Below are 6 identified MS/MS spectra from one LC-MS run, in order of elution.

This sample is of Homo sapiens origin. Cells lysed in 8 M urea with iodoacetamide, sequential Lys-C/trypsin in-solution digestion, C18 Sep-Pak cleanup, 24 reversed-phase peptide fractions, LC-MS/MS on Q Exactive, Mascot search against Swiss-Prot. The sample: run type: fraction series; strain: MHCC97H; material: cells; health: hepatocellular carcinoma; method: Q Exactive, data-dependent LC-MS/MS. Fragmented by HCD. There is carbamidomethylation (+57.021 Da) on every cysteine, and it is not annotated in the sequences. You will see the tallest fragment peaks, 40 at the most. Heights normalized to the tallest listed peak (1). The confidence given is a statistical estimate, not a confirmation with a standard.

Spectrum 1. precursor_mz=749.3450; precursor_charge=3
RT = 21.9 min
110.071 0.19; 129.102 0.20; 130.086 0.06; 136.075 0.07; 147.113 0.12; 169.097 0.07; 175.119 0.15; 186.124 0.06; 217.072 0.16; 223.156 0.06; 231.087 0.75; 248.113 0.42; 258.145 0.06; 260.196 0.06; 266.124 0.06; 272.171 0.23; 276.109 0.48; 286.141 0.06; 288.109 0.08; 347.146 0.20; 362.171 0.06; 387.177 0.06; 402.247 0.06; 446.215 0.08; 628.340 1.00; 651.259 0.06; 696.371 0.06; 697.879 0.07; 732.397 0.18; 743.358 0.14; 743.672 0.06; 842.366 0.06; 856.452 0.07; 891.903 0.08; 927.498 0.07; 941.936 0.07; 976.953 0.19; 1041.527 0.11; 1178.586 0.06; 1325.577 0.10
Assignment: (ac)-NHAVVCQGCHNAIDPEVQR (99%)
Chemical formula: C91H144N32O31S2
Error: +0.7 ppm
Bond coverage: 12 of 18
Protein: Testin (TES, Q9UGI8)
Neutral mass: 2245.013 Da
Peaks accounted for: 110.071 = imm(H) | 175.119 = y(1) | 266.124 = a(2) | 276.109 = b(2)-H2O | 347.146 = b(3)-H2O | 362.171 = b(6) 2+ | 402.247 = y(3) | 446.215 = b(4)-H2O | 628.340 = y(5) | 651.259 = b(11)-H2O 2+ | 743.358 = y(6) | 743.672 = precursor-NH3 3+ | 842.366 = y(14) 2+ | 856.452 = y(7) | 891.903 = y(15) 2+ | 927.498 = y(8) | 976.953 = y(17) 2+ | 1041.527 = y(9) | 1178.586 = y(10)

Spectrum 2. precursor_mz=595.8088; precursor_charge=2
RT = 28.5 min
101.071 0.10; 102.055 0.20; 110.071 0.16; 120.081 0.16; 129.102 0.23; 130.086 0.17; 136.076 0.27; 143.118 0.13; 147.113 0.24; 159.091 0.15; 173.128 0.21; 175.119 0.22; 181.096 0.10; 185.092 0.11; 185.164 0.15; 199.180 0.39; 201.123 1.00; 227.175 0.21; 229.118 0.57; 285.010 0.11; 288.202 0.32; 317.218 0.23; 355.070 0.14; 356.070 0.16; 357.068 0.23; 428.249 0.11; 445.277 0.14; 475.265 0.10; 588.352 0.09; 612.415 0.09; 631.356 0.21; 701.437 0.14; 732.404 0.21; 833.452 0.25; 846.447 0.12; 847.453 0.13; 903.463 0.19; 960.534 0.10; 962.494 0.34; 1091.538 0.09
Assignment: VEETTWQGLK (99%)
Chemical formula: C53H83N13O18
Error: +4.3 ppm
Bond coverage: 8 of 9
Protein: Very long-chain specific acyl-CoA dehydrogenase, mitochondrial (ACADVL, P49748)
Neutral mass: 1189.603 Da
Peaks accounted for: 101.071 = imm(Q) | 102.055 = imm(E) | 129.102 = y(1)-H2O | 130.086 = y(1)-NH3 | 147.113 = y(1) | 159.091 = imm(W) | 201.123 = a(2) | 229.118 = b(2) | 317.218 = y(3) | 428.249 = y(4)-NH3 | 445.277 = y(4) | 631.356 = y(5) | 732.404 = y(6) | 833.452 = y(7) | 962.494 = y(8) | 1091.538 = y(9)

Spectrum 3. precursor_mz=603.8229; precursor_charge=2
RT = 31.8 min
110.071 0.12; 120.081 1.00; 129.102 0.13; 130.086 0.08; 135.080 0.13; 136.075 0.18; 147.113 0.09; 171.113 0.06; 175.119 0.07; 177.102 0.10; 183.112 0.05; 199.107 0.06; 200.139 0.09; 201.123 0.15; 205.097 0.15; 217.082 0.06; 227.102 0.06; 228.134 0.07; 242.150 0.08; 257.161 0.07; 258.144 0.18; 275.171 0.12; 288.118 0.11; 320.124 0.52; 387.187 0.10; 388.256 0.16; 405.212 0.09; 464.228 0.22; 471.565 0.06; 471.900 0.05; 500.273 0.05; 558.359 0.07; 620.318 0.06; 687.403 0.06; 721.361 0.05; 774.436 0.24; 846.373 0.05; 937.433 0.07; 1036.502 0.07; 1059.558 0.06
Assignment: FGDISEAVIQK (99%)
Chemical formula: C54H87N13O18
Error: +1.7 ppm
Bond coverage: 9 of 10
Protein: Guanine deaminase (GDA, Q9Y2T3)
Neutral mass: 1205.631 Da
Peaks accounted for: 120.081 = imm(F) | 129.102 = y(1)-H2O | 130.086 = y(1)-NH3 | 147.113 = y(1) | 171.113 = int AV | 177.102 = a(2) | 183.112 = int IS-H2O | 201.123 = int IS | 205.097 = b(2) | 217.082 = int SE | 242.150 = int IQ | 257.161 = y(2)-H2O | 258.144 = y(2)-NH3 | 275.171 = y(2) | 288.118 = int SEA | 320.124 = b(3) | 387.187 = int SEAV | 388.256 = y(3) | 558.359 = y(5) | 687.403 = y(6) | 774.436 = y(7) | 1059.558 = y(10)

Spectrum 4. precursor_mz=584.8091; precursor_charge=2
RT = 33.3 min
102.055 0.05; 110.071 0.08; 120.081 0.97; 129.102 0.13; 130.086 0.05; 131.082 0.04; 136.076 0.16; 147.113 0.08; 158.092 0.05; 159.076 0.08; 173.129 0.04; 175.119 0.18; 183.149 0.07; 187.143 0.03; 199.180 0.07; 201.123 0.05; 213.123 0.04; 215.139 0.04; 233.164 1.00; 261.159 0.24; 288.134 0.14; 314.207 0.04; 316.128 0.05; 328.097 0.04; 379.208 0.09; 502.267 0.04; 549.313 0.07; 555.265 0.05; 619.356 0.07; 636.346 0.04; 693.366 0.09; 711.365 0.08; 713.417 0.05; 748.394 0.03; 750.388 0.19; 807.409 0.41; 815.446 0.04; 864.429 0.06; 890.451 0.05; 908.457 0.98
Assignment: FITGGGSGIGFR (99%)
Chemical formula: C53H81N15O15
Error: -0.0 ppm
Bond coverage: 8 of 11
Protein: Peroxisomal 2,4-dienoyl-CoA reductase [(3E)-enoyl-CoA-producing] (DECR2, Q9NUI1)
Neutral mass: 1167.604 Da
Peaks accounted for: 120.081 = imm(F) | 131.082 = int TG-CO | 158.092 = y(1)-NH3 | 159.076 = int TG | 175.119 = y(1) | 187.143 = int IT-CO | 215.139 = int IT | 233.164 = a(2) | 261.159 = b(2) | 379.208 = y(3) | 502.267 = y(11)-H2O 2+ | 549.313 = y(5) | 636.346 = y(6) | 693.366 = y(7) | 750.388 = y(8) | 807.409 = y(9) | 890.451 = y(10)-H2O | 908.457 = y(10)

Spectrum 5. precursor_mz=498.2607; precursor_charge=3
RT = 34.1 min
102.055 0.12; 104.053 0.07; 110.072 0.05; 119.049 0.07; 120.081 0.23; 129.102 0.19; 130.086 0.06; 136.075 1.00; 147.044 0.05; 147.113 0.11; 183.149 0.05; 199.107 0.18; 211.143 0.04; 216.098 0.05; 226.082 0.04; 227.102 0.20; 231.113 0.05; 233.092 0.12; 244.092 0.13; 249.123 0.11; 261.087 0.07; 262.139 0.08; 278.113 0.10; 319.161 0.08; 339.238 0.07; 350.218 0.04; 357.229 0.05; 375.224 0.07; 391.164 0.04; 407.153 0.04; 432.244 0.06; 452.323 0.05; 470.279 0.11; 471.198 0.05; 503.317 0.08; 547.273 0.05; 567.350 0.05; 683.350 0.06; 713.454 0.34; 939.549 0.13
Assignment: YNEFPEPIKLDK (99%)
Chemical formula: C70H105N15O21
Error: -0.5 ppm
Bond coverage: 8 of 11
Protein: Ras-related protein Rab-7a (RAB7A, P51149)
Neutral mass: 1491.760 Da
Peaks accounted for: 102.055 = imm(E) | 120.081 = imm(F) | 129.102 = y(1)-H2O | 130.086 = y(1)-NH3 | 136.075 = imm(Y) | 147.113 = y(1) | 183.149 = int PI-CO | 199.107 = int PE-CO | 211.143 = int PI | 216.098 = int NE-CO | 226.082 = int NE-H2O | 227.102 = int PE | 244.092 = int NE | 261.087 = b(2)-NH3 | 262.139 = y(2) | 278.113 = b(2) | 339.238 = int PIK | 357.229 = y(6) 2+ | 375.224 = y(3) | 407.153 = b(3) | 452.323 = int PIKL | 470.279 = y(8) 2+ | 503.317 = y(4) | 567.350 = int PIKLD | 713.454 = y(6) | 939.549 = y(8)

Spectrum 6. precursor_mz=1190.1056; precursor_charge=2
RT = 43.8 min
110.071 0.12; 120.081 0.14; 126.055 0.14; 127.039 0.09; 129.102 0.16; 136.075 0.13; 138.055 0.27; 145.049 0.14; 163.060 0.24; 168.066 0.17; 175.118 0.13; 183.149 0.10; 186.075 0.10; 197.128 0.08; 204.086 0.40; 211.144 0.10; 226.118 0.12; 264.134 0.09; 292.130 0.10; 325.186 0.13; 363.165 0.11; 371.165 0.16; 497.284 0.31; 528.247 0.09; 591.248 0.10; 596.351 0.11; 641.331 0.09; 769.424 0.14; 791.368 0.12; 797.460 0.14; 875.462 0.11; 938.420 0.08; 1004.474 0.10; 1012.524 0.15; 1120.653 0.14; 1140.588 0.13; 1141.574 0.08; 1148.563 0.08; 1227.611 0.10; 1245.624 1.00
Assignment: QYASLTGTQALPPLFSLGYHQS (90%)
Chemical formula: C109H163N27O33
Error: +2.5 ppm
Bond coverage: 8 of 21
Protein: Neutral alpha-glucosidase AB (GANAB, Q14697)
Neutral mass: 2378.197 Da
Peaks accounted for: 110.071 = imm(H) | 120.081 = imm(F) | 136.075 = imm(Y) | 264.134 = a(2) | 292.130 = b(2) | 363.165 = b(3) | 371.165 = y(3) | 591.248 = y(5) | 791.368 = y(7) | 938.420 = y(8) | 1004.474 = b(10)-NH3 | 1148.563 = y(10) | 1227.611 = y(11)-H2O | 1245.624 = y(11)